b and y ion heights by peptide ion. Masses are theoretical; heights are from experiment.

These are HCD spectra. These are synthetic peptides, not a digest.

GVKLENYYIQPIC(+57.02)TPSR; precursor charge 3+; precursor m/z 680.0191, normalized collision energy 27
157.097, 0.6 (b2+)
175.119, 1.3 (y1+)
285.192, 0.6 (b3+)
310.645, 0.9 (y5++)
359.204, 4.5 (y3+)
367.187, 1.2 (y6++)
398.276, 1.0 (b4+)
402.716, 3.2 (b7++)
415.713, 25.7 (y7++)
460.251, 5.5 (y4+)
479.742, 1.7 (y8++)
484.248, 5.3 (b8++)
527.319, 2.5 (b5+)
540.790, 1.7 (b9++)
604.819, 1.0 (b10++)
617.816, 0.4 (y10++)
620.282, 20.2 (y5+)
641.362, 4.2 (b6+)
653.346, 0.7 (b11++)
733.366, 6.7 (y6+)
804.425, 18.5 (b7+)
830.419, 100.0 (y7+)
932.469, 0.5 (b16++)
958.477, 18.2 (y8+)
967.488, 23.5 (b8+)
1071.562, 4.7 (y9+)
1080.572, 10.1 (b9+)
1208.631, 7.3 (b10+)
1234.625, 0.3 (y10+)

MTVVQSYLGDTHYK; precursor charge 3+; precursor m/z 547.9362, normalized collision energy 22
147.113, 2.3 (y1+)
233.095, 36.9 (b2+)
274.645, 1.1 (y4++)
310.176, 4.3 (y2+)
332.158, 6.6 (y5++)
332.164, 6.6 (b3+)
360.669, 3.8 (y6++)
417.211, 10.3 (y7++)
431.232, 4.2 (b4+)
447.235, 1.3 (y3+)
498.743, 2.7 (y8++)
542.259, 48.8 (y9++)
559.291, 4.4 (b5+)
606.288, 24.5 (y10++)
646.323, 6.3 (b6+)
655.822, 50.2 (y11++)
663.310, 5.7 (y5+)
666.816, 1.4 (b12++)
705.357, 100.0 (y12++)
720.331, 39.2 (y6+)
755.880, 71.6 (y13++)
809.386, 5.6 (b7+)
833.415, 17.2 (y7+)
996.479, 3.0 (y8+)
1083.510, 5.8 (y9+)
1211.569, 2.1 (y10+)
1310.638, 0.3 (y11+)

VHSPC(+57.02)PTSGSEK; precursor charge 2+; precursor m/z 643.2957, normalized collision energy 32
147.113, 5.4 (y1+)
237.135, 100.0 (b2+)
324.167, 48.9 (b3+)
481.716, 5.4 (y9++)
507.241, 5.8 (y5+)
525.232, 4.8 (y10++)
593.761, 21.3 (y11++)
705.341, 27.7 (y7+)
962.425, 66.2 (y9+)
1049.457, 58.6 (y10+)

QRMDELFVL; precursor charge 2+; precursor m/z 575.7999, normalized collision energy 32
132.102, 10.7 (y1+)
231.170, 18.3 (y2+)
330.642, 3.3 (b5++)
387.184, 3.0 (b6++)
460.718, 2.0 (b7++)
531.234, 6.5 (b4+)
660.277, 31.6 (b5+)
773.361, 73.1 (b6+)
920.429, 100.0 (b7+)
1019.498, 10.7 (b8+)

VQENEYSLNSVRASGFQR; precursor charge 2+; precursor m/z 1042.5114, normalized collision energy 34
175.119, 100.0 (y1+)
228.134, 72.4 (b2+)
303.178, 7.9 (y2+)
357.177, 19.6 (b3+)
450.246, 5.3 (y3+)
471.220, 10.0 (b4+)
504.273, 5.5 (y9++)
507.267, 17.3 (y4+)
561.294, 8.5 (y10++)
594.299, 26.2 (y5+)
600.262, 19.6 (b5+)
617.836, 12.1 (y11++)
661.352, 20.5 (y12++)
665.337, 49.0 (y6+)
742.884, 82.6 (y13++)
763.326, 5.4 (b6+)
807.405, 17.9 (y14++)
821.438, 5.7 (y7+)
864.427, 67.3 (y15++)
928.948, 20.5 (y16++)
992.977, 13.0 (y17++)
1007.538, 7.2 (y9+)
1121.581, 4.7 (y10+)
1321.697, 6.1 (y12+)
1419.686, 9.0 (b12+)
1484.760, 5.0 (y13+)
1577.755, 5.5 (b14+)
1909.904, 16.8 (b17+)

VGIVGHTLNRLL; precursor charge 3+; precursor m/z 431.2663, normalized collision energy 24
132.102, 0.6 (y1+)
157.097, 8.9 (b2+)
245.186, 0.4 (y2+)
270.181, 3.8 (b3+)
282.169, 0.5 (b6++)
332.692, 0.3 (b7++)
365.235, 0.2 (y6++)
369.250, 0.3 (b4+)
401.287, 0.6 (y3+)
426.271, 0.1 (b5+)
433.764, 6.5 (y7++)
446.256, 1.5 (b9++)
462.275, 13.9 (y8++)
511.809, 30.9 (y9++)
515.330, 3.1 (y4+)
524.307, 0.1 (b10++)
563.330, 0.2 (b6+)
568.351, 21.9 (y10++)
580.849, 0.1 (b11++)
596.862, 100.0 (y11++)
628.414, 3.3 (y5+)
729.462, 5.3 (y6+)
866.521, 0.9 (y7+)
923.542, 2.5 (y8+)
1022.611, 0.5 (y9+)

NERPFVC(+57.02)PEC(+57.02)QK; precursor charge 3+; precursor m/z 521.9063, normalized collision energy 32
147.113, 2.7 (y1+)
200.601, 0.4 (b3++)
244.093, 2.4 (b2+)
249.127, 0.6 (b4++)
275.171, 3.1 (y2+)
322.661, 3.7 (b5++)
331.152, 19.9 (y5++)
372.195, 4.4 (b6++)
400.194, 7.6 (b3+)
411.168, 7.8 (y6++)
435.202, 19.1 (y3+)
452.211, 2.9 (b7++)
497.247, 1.0 (b4+)
564.245, 8.9 (y4+)
565.258, 2.0 (b9++)
582.762, 0.4 (y9++)
644.315, 42.6 (b5+)
660.813, 7.0 (y10++)
661.297, 100.0 (y5+)
725.334, 3.8 (y11++)
743.383, 48.6 (b6+)
821.328, 13.1 (y6+)
903.414, 4.4 (b7+)
920.396, 1.1 (y7+)
1067.465, 0.2 (y8+)
1164.518, 0.4 (y9+)

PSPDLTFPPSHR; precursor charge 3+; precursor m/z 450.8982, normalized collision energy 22
175.119, 2.3 (y1+)
185.092, 7.8 (b2+)
248.635, 1.4 (y4++)
297.161, 100.0 (y5++)
370.696, 12.0 (y6++)
397.172, 4.6 (b4+)
399.210, 2.7 (y3+)
496.263, 42.7 (y4+)
510.256, 7.8 (b5+)
583.801, 17.7 (y10++)
593.315, 74.3 (y5+)
611.304, 22.1 (b6+)
627.317, 4.3 (y11++)
758.372, 19.6 (b7+)

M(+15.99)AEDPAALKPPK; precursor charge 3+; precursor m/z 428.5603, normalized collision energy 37
147.113, 6.9 (y1+)
171.113, 0.8 (y3++)
219.080, 7.4 (b2+)
235.160, 0.3 (y4++)
244.166, 29.8 (y2+)
291.702, 0.7 (y5++)
327.221, 0.9 (y6++)
341.218, 100.0 (y3+)
348.122, 3.6 (b3+)
362.739, 1.1 (y7++)
411.266, 8.1 (y8++)
463.149, 12.2 (b4+)
468.779, 0.6 (y9++)
469.313, 9.2 (y4+)
560.202, 2.8 (b5+)
582.397, 3.6 (y5+)
631.239, 1.1 (b6+)
653.434, 10.7 (y6+)
702.276, 0.7 (b7+)
724.472, 5.9 (y7+)
821.524, 1.6 (y8+)
936.551, 0.3 (y9+)

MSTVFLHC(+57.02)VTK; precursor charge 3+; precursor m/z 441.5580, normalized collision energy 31
147.113, 19.9 (y1+)
219.080, 16.1 (b2+)
248.160, 27.5 (y2+)
322.663, 19.7 (y5++)
347.229, 2.9 (y3+)
379.205, 14.3 (y6++)
452.739, 52.2 (y7++)
502.273, 36.8 (y8++)
507.260, 42.5 (y4+)
552.797, 16.3 (y9++)
596.313, 33.1 (y10++)
644.318, 85.3 (y5+)
757.403, 58.6 (y6+)
904.471, 100.0 (y7+)
1003.539, 18.7 (y8+)

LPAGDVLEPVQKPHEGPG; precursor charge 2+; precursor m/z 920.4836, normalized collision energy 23
173.092, 5.1 (y2+)
211.144, 5.6 (b2+)
282.181, 2.3 (b3+)
339.203, 2.2 (b4+)
359.156, 3.8 (y4+)
454.230, 13.4 (b5+)
496.215, 3.6 (y5+)
553.298, 29.5 (b6+)
593.268, 32.4 (y6+)
666.382, 21.9 (b7+)
693.872, 5.1 (y13++)
721.363, 11.0 (y7+)
741.409, 11.5 (b14++)
751.386, 3.0 (y14++)
779.897, 10.8 (y15++)
795.425, 66.9 (b8+)
805.930, 39.5 (b15++)
815.415, 9.2 (y16++)
834.441, 29.4 (b16++)
849.421, 6.5 (y8+)
863.942, 34.4 (y17++)
882.968, 3.5 (b17++)
892.477, 2.7 (b9+)
948.490, 2.9 (y9+)
991.546, 6.0 (b10+)
1045.542, 100.0 (y10+)
1119.604, 6.4 (b11+)
1174.585, 27.2 (y11+)
1247.699, 11.7 (b12+)
1287.669, 24.7 (y12+)
1386.738, 6.0 (y13+)
1481.811, 2.7 (b14+)
1501.765, 1.5 (y14+)
1558.786, 2.2 (y15+)
1629.823, 3.8 (y16+)